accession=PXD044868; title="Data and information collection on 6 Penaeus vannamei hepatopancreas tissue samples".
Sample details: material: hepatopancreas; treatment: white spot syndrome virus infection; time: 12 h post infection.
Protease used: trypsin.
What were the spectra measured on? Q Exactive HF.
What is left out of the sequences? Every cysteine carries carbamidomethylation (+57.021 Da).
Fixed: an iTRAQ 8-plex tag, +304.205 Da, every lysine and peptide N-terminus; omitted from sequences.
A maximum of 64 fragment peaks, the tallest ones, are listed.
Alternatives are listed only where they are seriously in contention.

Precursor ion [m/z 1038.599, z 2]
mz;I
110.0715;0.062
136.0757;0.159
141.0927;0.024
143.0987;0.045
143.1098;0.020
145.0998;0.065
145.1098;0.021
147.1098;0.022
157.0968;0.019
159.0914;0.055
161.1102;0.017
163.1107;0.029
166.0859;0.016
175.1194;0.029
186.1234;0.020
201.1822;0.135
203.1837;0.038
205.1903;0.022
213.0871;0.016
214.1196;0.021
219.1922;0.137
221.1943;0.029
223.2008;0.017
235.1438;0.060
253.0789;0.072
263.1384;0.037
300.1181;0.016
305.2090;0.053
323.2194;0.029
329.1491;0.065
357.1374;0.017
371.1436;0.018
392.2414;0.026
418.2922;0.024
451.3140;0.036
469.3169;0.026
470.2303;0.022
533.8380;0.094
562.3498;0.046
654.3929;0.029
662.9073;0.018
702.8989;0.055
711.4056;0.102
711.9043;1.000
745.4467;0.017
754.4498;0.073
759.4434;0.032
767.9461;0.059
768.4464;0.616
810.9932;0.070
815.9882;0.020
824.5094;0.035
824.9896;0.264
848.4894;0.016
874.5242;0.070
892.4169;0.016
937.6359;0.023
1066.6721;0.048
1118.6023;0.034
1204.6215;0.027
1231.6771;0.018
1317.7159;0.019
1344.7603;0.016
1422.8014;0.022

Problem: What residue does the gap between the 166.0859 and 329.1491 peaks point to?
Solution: It works out to 163.0632, which fits tyrosine (Y) (residue mass 163.0633).

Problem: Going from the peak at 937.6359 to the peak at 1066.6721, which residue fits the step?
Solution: Here the gap is 129.0362, a match for glutamate (E) with its residue mass of 129.0426.

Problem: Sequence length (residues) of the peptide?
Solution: Its length is 13 residues.

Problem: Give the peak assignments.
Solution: y1 = 166.09, y2 = 329.15, b1 = 392.24, b3 = 937.64, b4 = 1066.67, b8 = 1422.80, b8++ = 711.90, b9++ = 768.45, b10++ = 824.99, b11++ = 874.52, b8-H2O++ = 702.90, b9-H2O++ = 759.44, b10-H2O++ = 815.99, internal-VY-CO = 235.14, internal-VY = 263.14, internal-PSD = 300.12, internal-GPSD = 357.14, imm Y = 136.08

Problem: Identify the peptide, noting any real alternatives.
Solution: SKLEGPSDLIVYF
Posterior probability: 99%

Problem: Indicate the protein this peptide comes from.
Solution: Basement membrane-specific heparan sulfate proteoglycan core protein (C7M84_024880, A0A3R7MHL2), residues 394 to 406.

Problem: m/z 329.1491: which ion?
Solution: It is y2 at m/z 329.1491: the last 2 residues (YF), charge 1+.